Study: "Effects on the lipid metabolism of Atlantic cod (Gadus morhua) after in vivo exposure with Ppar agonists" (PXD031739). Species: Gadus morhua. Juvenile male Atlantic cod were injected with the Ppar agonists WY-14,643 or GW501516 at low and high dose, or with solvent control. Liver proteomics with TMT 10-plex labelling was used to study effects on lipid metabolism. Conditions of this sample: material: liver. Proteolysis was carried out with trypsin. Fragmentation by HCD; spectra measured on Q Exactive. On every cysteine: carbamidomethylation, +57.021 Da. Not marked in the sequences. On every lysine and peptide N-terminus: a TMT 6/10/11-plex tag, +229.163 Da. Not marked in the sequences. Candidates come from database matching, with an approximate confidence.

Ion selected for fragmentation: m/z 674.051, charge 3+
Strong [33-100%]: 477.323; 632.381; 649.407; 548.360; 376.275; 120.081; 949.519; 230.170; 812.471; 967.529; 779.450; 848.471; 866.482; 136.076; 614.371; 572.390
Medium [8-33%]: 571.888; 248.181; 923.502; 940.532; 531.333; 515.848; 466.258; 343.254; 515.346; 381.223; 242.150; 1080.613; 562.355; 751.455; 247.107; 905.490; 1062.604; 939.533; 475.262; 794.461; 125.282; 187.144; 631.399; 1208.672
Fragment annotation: {"y1": 376.275, "y2": 477.323, "y3": 548.360, "y4": 649.407, "y5": 812.471, "y6": 940.532, "b1": 343.254, "b3": 531.333, "b4": 632.381, "b5": 779.450, "b6": 866.482, "b7": 967.529, "b8": 1080.613, "b9": 1208.672, "y4-H2O": 631.399, "y5-H2O": 794.461, "y6-NH3": 923.502, "b4-H2O": 614.371, "b6-H2O": 848.471, "b7-H2O": 949.519, "b8-H2O": 1062.604, "a5": 751.455, "a7": 939.533, "internal-LQ": 242.150, "immonium F": 120.081, "immonium Y": 136.076, "intact tag": 230.170}
Putative peptide: LSTTFSTLQYTATK
Confidence: near certain, 99%
PTMs: only the fixed ones | Calculated monoisotopic mass: 2019.1294 Da | Intensity explained: 83% | Bond coverage: 12 of 13 | Protein match: Activated leukocyte cell adhesion molecule a (alcama, A0A8C5CDI8) | Protein positions: 195-208 | Taxon: Gadus morhua | Observed mass: 2019.131 Da | Residues the ladder does not order: S2-T3